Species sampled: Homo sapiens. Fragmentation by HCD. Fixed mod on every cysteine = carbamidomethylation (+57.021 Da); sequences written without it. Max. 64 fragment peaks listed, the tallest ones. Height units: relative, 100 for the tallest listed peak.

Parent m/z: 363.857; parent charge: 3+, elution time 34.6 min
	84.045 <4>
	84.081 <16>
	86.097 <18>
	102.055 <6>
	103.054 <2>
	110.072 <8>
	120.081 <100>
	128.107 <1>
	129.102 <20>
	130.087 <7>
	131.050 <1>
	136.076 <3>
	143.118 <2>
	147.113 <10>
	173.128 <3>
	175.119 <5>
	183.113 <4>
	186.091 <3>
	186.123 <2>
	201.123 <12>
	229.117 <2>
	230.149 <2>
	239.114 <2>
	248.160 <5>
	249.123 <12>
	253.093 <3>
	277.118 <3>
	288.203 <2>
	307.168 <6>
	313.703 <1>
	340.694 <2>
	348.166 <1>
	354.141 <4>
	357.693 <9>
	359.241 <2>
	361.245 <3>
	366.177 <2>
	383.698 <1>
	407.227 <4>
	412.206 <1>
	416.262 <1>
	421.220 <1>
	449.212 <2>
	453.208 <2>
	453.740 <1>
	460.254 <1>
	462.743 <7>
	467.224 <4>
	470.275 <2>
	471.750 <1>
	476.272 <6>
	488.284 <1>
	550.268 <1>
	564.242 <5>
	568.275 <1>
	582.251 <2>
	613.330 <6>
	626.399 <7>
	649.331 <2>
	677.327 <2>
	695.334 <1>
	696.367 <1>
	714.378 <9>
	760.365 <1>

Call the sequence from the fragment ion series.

From precursor m/z 363.857 and charge 3+, the neutral mass comes to 1088.549 Da.

y ions: C-terminus first, starting mass water plus a proton (19.018):
y1 147.113: +128.095 = K
y2 248.160: +101.047 = T
y3 361.245: +113.085 = L/I
y4 476.272: +115.027 = D
y5 613.330: +137.058 = H
y6 714.378: +101.048 = T
Gap from the last y ion to MH+: 375.18 = an unresolved gap

Partial sequence: <375.18>THDLTK. L = Leu or Ile.

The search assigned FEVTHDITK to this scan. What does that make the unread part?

FEV accounts for the 375.18 gap (calc. 375.179).
Peptide mass: 1088.550 Da (calculated).

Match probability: 99%
What each peak is: [(120.081, "immonium F"), (129.102, "y1-H2O+"), (86.097, "immonium L/I"), (84.081, "immonium K-NH3"), (201.123, "int. VT"), (249.123, "a2+"), (147.113, "y1+"), (357.693, "y6++"), (714.378, "y6+"), (110.072, "immonium H"), (130.087, "y1-NH3+"), (462.743, "y8-H2O++"), (102.055, "immonium E"), (613.330, "y5+"), (307.168, "y5++"), (476.272, "y4+"), (248.160, "y2+"), (183.113, "int. VT-H2O"), (84.045, "immonium E-H2O"), (354.141, "int. THD"), (467.224, "int. EVTH"), (407.227, "y7++"), (277.118, "b2+"), (173.128, "int. VT-CO"), (361.245, "y3+"), (253.093, "int. HD"), (229.117, "int. EV"), (239.114, "int. TH"), (366.177, "int. HDI"), (453.208, "int. VTHD"), (230.149, "y2-H2O+"), (471.750, "y8++"), (696.367, "y6-H2O+")]